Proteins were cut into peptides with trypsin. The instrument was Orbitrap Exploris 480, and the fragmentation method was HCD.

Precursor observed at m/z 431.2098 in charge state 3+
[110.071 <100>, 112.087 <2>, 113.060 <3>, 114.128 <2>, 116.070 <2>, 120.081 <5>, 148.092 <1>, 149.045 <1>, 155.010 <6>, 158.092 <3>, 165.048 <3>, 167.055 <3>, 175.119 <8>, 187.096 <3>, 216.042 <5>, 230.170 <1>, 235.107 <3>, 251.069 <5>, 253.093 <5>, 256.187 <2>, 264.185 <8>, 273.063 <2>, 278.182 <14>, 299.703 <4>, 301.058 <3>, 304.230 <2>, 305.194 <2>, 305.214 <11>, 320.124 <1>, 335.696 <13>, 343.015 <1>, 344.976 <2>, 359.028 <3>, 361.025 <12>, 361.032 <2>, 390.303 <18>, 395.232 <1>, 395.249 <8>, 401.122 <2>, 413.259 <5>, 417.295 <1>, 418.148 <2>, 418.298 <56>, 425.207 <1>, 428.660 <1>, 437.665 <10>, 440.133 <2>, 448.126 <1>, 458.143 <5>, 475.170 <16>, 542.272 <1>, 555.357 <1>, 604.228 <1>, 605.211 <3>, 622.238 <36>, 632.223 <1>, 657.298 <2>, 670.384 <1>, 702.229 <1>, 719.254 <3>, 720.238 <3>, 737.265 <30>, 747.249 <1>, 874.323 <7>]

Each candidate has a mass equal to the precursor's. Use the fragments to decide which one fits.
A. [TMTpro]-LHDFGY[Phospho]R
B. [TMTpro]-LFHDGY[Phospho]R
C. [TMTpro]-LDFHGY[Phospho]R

Option: A; peptide: [TMTpro]-LHDFGY[Phospho]R.

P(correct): 0.99
Fragment matches: imm. H (110.071), imm. R-NH3 (112.087), imm. F (120.081), y1-NH3 (158.092), y1 (175.119), imm. Y(ph) (216.042), internal HD (253.093), internal GY[Phospho]-CO (273.063), b2++ (278.182), internal GY[Phospho] (301.058), cleaved tag (305.214), internal DFG (320.124), b3++ (335.696), a1 (390.303), y2-NH3 (401.122), y2 (418.148), b1 (418.298), p-H2O+++ (425.207), y6-H2O++ (428.660), y6++ (437.665), internal FGY[Phospho] (448.126), y3-NH3 (458.143), y3 (475.170), b2 (555.357), y4-H2O (604.228), y4-NH3 (605.211), y4 (622.238), b3 (670.384), y5-H2O (719.254), y5-NH3 (720.238), y5 (737.265), y6 (874.323)